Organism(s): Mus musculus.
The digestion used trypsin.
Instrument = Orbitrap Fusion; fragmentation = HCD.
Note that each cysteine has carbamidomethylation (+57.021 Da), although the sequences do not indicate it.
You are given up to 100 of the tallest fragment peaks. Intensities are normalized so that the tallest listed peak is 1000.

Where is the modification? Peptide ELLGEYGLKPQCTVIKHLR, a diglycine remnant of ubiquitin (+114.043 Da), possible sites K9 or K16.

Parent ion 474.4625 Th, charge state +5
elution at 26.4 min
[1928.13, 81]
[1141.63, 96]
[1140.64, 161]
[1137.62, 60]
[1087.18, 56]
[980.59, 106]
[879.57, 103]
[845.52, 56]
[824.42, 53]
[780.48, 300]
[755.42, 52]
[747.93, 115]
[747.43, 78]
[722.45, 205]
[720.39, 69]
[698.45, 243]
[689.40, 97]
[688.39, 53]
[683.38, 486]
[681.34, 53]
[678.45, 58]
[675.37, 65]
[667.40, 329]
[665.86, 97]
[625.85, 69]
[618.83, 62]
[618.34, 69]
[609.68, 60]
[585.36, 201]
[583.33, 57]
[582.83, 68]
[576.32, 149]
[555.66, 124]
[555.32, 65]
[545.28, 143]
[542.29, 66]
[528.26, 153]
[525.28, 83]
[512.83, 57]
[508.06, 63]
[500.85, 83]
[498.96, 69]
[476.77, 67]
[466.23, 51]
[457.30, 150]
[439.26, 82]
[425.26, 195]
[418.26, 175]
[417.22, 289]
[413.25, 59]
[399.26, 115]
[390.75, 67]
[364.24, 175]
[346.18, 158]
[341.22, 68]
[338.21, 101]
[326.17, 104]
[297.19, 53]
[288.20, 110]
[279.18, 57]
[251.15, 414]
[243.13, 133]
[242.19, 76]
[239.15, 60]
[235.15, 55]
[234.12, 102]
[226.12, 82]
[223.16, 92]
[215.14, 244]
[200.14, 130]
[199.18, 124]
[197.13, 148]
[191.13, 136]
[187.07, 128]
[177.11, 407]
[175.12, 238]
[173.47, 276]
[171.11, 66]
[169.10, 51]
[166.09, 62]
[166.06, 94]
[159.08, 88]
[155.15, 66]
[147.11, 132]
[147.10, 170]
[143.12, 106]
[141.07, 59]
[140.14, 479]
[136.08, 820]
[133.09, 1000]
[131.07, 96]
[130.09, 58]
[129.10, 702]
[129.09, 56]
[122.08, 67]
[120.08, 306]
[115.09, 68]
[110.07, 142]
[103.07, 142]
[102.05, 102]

The signal assigned to y4 at 667.40, y10²⁺ at 683.38 and y5 at 780.48 is compatible with K16 and not with K9. Result: site K16, ELLGEYGLKPQCTVIK[GG]HLR.

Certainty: confident, 99%
Matched peaks: 175.12 y1, 288.20 y2, 425.26 y3, 667.40 y4, 780.48 y5, 390.75 y5²⁺, 879.57 y6, 980.59 y7, 1140.64 y8, 683.38 y10²⁺, 747.43 y11²⁺, 555.32 y13³⁺, 609.68 y14³⁺, 243.13 b2, 542.29 b5, 625.85 y9-H2O²⁺, 338.21 b3-H2O, 102.05 a1, 215.14 a2, 110.07 imm. H, 136.08 imm. Y, 555.66 y13³⁺ 13C, 747.93 y11²⁺ 13C